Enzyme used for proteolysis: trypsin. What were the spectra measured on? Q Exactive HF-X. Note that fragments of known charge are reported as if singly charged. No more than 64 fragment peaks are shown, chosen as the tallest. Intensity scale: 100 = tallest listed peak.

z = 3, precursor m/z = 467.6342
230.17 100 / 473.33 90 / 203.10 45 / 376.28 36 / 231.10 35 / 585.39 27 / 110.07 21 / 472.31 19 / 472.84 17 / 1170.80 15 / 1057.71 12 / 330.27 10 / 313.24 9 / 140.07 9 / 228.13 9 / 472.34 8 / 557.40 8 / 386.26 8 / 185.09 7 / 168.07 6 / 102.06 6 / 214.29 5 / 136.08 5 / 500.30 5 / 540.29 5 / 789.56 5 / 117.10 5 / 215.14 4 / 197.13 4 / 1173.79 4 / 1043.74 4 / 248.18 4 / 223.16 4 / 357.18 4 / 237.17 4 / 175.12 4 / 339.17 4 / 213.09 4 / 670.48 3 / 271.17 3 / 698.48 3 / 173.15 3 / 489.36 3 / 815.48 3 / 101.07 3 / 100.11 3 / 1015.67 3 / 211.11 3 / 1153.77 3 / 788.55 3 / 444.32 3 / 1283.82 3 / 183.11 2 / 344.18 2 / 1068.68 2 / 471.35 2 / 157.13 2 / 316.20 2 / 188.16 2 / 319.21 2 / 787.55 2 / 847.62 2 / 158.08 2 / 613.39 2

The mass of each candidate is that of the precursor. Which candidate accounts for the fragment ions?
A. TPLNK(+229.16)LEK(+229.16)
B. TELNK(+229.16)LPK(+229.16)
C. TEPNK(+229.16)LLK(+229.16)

Pick B, TELNK(+229.16)LPK(+229.16).

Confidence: 99%
Annotation:
imm(E)	102.06
a2	203.10
b2-H2O	213.09
internal-LN	228.13
tag ion	230.17
b2	231.10
y2²⁺	237.17
internal-ELN-H2O	339.17
b3	344.18
internal-ELN	357.18
y1	376.28
internal-NK(+229.16)-CO	444.32
internal-K(+229.16)L	471.35
internal-NK(+229.16)	472.31
y4²⁺	472.34
y2	473.33
internal-LNK(+229.16)	585.39
internal-LNK(+229.16)L	698.48
b5	815.48
y5	1057.71
y6-NH3	1153.77
y6	1170.80